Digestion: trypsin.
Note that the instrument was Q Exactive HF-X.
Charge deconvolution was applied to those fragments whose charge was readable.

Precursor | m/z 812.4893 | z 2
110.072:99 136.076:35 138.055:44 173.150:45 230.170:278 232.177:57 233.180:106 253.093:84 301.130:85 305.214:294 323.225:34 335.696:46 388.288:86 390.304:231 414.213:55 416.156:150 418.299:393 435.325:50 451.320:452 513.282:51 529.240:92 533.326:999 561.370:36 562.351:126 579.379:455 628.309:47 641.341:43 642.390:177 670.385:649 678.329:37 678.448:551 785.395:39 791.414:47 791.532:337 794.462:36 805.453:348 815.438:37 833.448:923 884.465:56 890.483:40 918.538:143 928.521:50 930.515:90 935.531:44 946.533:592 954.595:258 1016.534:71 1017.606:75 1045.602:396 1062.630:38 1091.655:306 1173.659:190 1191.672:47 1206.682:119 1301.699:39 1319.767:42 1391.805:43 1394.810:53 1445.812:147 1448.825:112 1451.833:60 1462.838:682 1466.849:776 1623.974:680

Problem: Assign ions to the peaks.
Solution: {"y1+ +K(tmtpro)": 451.320, "y2+ +Q": 579.379, "y3+ +V": 678.448, "y4+ +I": 791.532, "y5+ +Y": 954.595, "y6+ +H": 1091.655, "y7+ +D": 1206.682, "b1+ +(tmtpro)-I": 418.299, "b2+ +D": 533.326, "b3+ +H": 670.385, "b4+ +Y": 833.448, "b5+ +I": 946.533, "b6+ +V": 1045.602, "b7+ +Q": 1173.659, "y2-H2O+": 561.370, "y2-NH3+": 562.351, "b4-H2O+": 815.438, "b5-H2O+": 928.521, "a1+": 390.304, "a3+": 642.390, "a4+": 805.453, "a5+": 918.538, "a6+": 1017.606, "precursor+": 1623.974, "internal DH": 253.093, "internal HY": 301.130, "internal HYI": 414.213, "internal DHY": 416.156, "internal HYIV": 513.282, "internal DHYI": 529.240, "imm. H": 110.072, "imm. Y": 136.076, "intact tag": 305.214}

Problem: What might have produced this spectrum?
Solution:
* (tmtpro)-IDHYIVQK(tmtpro) [0.99]

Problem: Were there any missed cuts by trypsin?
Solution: No missed sites.